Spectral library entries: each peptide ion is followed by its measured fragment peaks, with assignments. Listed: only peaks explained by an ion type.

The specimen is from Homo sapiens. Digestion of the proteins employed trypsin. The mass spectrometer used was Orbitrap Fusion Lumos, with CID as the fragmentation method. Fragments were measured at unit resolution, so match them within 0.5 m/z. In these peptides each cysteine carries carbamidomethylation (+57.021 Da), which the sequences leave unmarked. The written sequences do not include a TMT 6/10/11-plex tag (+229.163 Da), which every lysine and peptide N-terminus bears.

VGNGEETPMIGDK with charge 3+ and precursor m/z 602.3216
mass=331.14, height=9 <y4^2+>; mass=376.24, height=10 <y1>; mass=436.31, height=3 <y6-H2O^2+>; mass=445.31, height=58 <y6^2+>; mass=458.71, height=13 <b7^2+>; mass=491.23, height=28 <y2>;
mass=492.32, height=2 <y2 isotope>; mass=495.85, height=7 <y7^2+>; mass=498.30, height=12 <b8-H2O^2+>; mass=507.41, height=13 <b8^2+>; mass=530.41, height=6 <y3-H2O>; mass=548.34, height=87 <y3>;
mass=549.30, height=15 <y3 isotope>; mass=563.81, height=6 <b9-H2O^2+>; mass=572.75, height=29 <b9^2+>; mass=596.29, height=15 <parent-H2O^3+>; mass=620.39, height=14 <b10-H2O^2+>; mass=629.37, height=100 <b10^2+>;
mass=657.87, height=48 <b11^2+>; mass=661.37, height=9 <y4>; mass=662.34, height=2 <y4 isotope>; mass=686.32, height=3 <b5>; mass=715.37, height=7 <b12^2+>; mass=815.43, height=11 <b6>;
mass=889.49, height=11 <y6>; mass=898.52, height=5 <b7-H2O>; mass=916.46, height=38 <b7>; mass=917.50, height=7 <b7 isotope>; mass=1126.58, height=3 <b9-H2O>; mass=1144.58, height=18 <b9>;
mass=1145.57, height=3 <b9 isotope>
Confidence in the match: 99%

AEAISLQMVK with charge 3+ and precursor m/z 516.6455
mass=303.75, height=10 <y3^2+>; mass=367.71, height=13 <y4^2+>; mass=376.26, height=74 <y1>; mass=377.21, height=6 <y1 isotope>; mass=398.76, height=43 <b6-H2O^2+>; mass=407.81, height=28 <b6^2+>;
mass=424.50, height=17 <y5^2+>; mass=430.25, height=4 <b2>; mass=457.32, height=3 <y2-H2O>; mass=467.97, height=5 <y6^2+>; mass=471.93, height=58 <b7^2+>; mass=473.32, height=6 <a3>;
mass=475.38, height=67 <y2>; mass=476.33, height=5 <y2 isotope>; mass=537.41, height=100 <b8^2+>; mass=586.90, height=94 <b9^2+>; mass=589.38, height=7 <y3-NH3>; mass=606.39, height=35 <y3>;
mass=607.37, height=3 <y3 isotope>; mass=614.34, height=10 <b4>; mass=683.43, height=8 <b5-H2O>; mass=701.43, height=8 <b5>; mass=734.46, height=11 <y4>; mass=814.48, height=16 <b6>;
mass=934.48, height=3 <y6>; mass=942.55, height=15 <b7>
Confidence in the match: 99%

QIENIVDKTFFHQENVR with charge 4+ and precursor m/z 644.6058
mass=600.52, height=26 <b3>; mass=700.14, height=18 <b8^2+>; mass=714.41, height=100 <b4>; mass=715.42, height=26 <b4 isotope>; mass=782.54, height=31 <y6>; mass=783.49, height=15 <y6 isotope>;
mass=824.04, height=56 <b10^2+>; mass=827.55, height=26 <b5>; mass=875.09, height=49 <y12^2+>; mass=897.80, height=31 <b11^2+>; mass=929.45, height=38 <y7>; mass=1076.47, height=15 <y8>
Confidence in the match: 99%

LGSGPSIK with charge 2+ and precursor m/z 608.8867
mass=315.22, height=22 <a1>; mass=343.25, height=37 <b1>; mass=376.25, height=56 <y1>; mass=472.30, height=59 <y2-NH3>; mass=487.34, height=44 <b3>; mass=489.40, height=15 <y2>;
mass=544.38, height=28 <b4>; mass=576.39, height=11 <y3>; mass=599.90, height=57 <parent-H2O^2+>; mass=673.39, height=50 <y4>; mass=728.45, height=16 <b6>; mass=730.59, height=90 <y5>;
mass=731.44, height=19 <y5 isotope>; mass=813.49, height=13 <a7>; mass=817.57, height=27 <y6>; mass=841.48, height=32 <b7>; mass=874.56, height=100 <y7>
Confidence in the match: 99%